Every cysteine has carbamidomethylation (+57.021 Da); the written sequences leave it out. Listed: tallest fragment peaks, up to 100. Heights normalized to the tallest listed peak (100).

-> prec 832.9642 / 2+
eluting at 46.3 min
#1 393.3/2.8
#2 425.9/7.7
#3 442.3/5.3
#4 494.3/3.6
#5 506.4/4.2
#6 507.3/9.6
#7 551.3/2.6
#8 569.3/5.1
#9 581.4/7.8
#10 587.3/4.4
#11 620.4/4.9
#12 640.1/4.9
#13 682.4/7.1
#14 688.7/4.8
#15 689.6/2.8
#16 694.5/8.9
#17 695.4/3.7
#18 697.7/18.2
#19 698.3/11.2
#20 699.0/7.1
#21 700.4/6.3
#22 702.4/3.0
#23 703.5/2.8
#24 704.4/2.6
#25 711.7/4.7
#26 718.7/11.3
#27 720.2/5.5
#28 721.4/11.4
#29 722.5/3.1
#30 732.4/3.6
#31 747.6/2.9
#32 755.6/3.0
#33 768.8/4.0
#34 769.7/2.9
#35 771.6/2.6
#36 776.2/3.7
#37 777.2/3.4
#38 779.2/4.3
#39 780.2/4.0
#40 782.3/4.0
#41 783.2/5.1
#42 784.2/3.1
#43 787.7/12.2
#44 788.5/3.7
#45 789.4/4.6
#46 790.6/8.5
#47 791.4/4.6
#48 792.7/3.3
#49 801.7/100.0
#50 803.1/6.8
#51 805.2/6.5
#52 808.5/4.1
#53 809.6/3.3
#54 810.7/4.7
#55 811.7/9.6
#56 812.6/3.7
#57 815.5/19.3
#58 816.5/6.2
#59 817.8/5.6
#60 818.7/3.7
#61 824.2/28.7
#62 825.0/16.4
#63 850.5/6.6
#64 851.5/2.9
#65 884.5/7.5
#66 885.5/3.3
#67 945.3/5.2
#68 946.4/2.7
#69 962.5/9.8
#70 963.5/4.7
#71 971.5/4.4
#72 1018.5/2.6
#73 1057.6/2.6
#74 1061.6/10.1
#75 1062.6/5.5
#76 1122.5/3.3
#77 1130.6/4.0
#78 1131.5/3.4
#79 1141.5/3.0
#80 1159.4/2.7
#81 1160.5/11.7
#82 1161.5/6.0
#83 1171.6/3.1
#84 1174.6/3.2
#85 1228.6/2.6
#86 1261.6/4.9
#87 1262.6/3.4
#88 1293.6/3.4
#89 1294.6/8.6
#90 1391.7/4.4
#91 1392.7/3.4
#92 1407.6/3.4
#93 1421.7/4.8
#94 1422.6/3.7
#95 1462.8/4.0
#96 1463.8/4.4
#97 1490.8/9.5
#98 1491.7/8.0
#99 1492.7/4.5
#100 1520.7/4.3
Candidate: ILCSLVERISGYVR
Estimated probability: 99%
PTMs: only the fixed ones
Precursor error: +3.5 ppm
Matched intensity: 24%
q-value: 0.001
Observed mass: 1663.914 Da
Order not shown by the fragments: I1-L5, V6-E7
Explained peaks:
m/z 494.3: y4
m/z 569.3: b5-H2O
m/z 581.4: y5
m/z 587.3: b5
m/z 694.5: y6
m/z 695.4: y6 isotope
m/z 815.5: b7
m/z 816.5: b7 isotope
m/z 824.2: prec-H2O^2+
m/z 850.5: y7
m/z 851.5: y7 isotope
m/z 962.5: y8-NH3
m/z 963.5: y8-NH3 isotope
m/z 971.5: b8
m/z 1061.6: y9-NH3
m/z 1062.6: y9-NH3 isotope
m/z 1171.6: b10
m/z 1228.6: b11
m/z 1391.7: b12
m/z 1392.7: b12 isotope
m/z 1490.8: b13
m/z 1491.7: b13 isotope

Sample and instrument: Recorded for this sample: run type: standard; material: synthetic tryptic peptide pool. Tandem mass spectra were obtained on Orbitrap Fusion ETD by means of CID fragmentation. MS2 resolution: low (0.5 m/z tolerance). Origin: chemical peptide synthesis.